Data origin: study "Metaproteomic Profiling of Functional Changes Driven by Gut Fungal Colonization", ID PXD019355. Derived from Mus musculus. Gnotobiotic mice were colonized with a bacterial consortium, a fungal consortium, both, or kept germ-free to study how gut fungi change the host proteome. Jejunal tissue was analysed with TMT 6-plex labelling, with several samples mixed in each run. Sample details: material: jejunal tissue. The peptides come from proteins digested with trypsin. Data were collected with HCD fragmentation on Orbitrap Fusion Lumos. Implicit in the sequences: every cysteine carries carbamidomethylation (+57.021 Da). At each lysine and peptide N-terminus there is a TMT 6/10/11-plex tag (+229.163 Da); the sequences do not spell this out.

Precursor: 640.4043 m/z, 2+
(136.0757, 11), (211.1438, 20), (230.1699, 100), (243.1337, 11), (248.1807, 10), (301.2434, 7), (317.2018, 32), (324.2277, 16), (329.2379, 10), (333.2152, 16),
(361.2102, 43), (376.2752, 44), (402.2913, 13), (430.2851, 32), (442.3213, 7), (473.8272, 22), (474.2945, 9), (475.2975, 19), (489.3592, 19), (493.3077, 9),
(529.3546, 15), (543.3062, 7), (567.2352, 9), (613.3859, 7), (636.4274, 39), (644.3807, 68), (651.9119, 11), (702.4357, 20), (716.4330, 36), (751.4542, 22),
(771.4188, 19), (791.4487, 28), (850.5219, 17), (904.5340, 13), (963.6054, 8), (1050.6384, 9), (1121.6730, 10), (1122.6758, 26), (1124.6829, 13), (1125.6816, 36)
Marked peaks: 376.28 = y1 +K | 489.36 = y2 +I | 636.43 = y3 +F | 751.45 = y4 +D | 850.52 = y5 +V | 963.61 = y6 +I | 317.20 = b1 +S | 430.29 = b2 +I | 529.35 = b3 +V | 644.38 = b4 +D | 791.45 = b5 +F | 904.53 = b6 +I | 402.29 = a2 | 230.17 = intact tag
Rank 1: SIVDFIK
Probability correct: 0.90
Runners-up: SLVDFLK 0.10
Modifications: only the fixed ones; Chemical formula: C55[13C]8H104N10[15N]2O15; Intensity explained: 52%; Residues the ladder does not order: none